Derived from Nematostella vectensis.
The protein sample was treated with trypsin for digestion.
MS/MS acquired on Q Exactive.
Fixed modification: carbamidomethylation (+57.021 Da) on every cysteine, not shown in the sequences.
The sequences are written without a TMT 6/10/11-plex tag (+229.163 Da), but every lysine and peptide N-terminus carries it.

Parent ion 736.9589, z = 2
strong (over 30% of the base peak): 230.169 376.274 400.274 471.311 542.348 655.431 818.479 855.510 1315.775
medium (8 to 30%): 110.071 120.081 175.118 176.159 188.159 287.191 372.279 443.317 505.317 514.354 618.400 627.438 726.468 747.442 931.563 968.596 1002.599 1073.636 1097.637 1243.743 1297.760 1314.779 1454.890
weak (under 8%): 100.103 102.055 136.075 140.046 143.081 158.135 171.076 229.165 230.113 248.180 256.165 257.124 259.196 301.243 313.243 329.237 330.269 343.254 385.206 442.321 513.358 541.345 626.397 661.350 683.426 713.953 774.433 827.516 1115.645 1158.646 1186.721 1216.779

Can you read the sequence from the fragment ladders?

In neutral form, the 2+ precursor at m/z 736.9589 has a mass of 1471.903 Da.

The y series goes from the C-terminus, and its starting value is water plus a proton (19.018):
y1 376.274: +357.256 = K(+229.16)
y2 505.317: +129.043 = E
y3 618.400: +113.083 = L/I
y4 747.442: +129.042 = E
y5 818.479: +71.037 = A
y6 931.563: +113.084 = L/I
y7 1002.599: +71.036 = A
y8 1073.636: +71.037 = A
y9 1186.721: +113.085 = L/I
Spacing between the final y ion and MH+: 286.19 = G with the terminal +229.16

Beginning at a proton (1.007), read the b ions from the N-terminus:
b1 287.191: +286.184 = G with the terminal +229.16
b2 400.274: +113.083 = L/I
b3 471.311: +71.037 = A
b4 542.348: +71.037 = A
b5 655.431: +113.083 = L/I
b6 726.468: +71.037 = A
b7 855.510: +129.042 = E
b8 968.596: +113.086 = L/I
b9 1097.637: +129.041 = E
Whole peptide (MH+, less water) minus the last b ion: 357.26 = K(+229.16)

The peptide in the match is GLAAIAEIEK, at 1471.902 Da by calculation. Note that the steps do not separate L from I.

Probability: 99%
Ion assignments:
y1 376.274
y2 505.317
y3 618.400
y4 747.442
y5 818.479
y6 931.563
y7 1002.599
y8 1073.636
y9 1186.721
b1 287.191
b2 400.274
b3 471.311
b4 542.348
b5 655.431
b6 726.468
b7 855.510
b8 968.596
b9 1097.637
a1 259.196
a2 372.279
a3 443.317
a4 514.354
a5 627.438
a7 827.516
internal AA 143.081
internal LAA 256.165
internal AIAE 385.206
immonium E 102.055
whole tag 230.169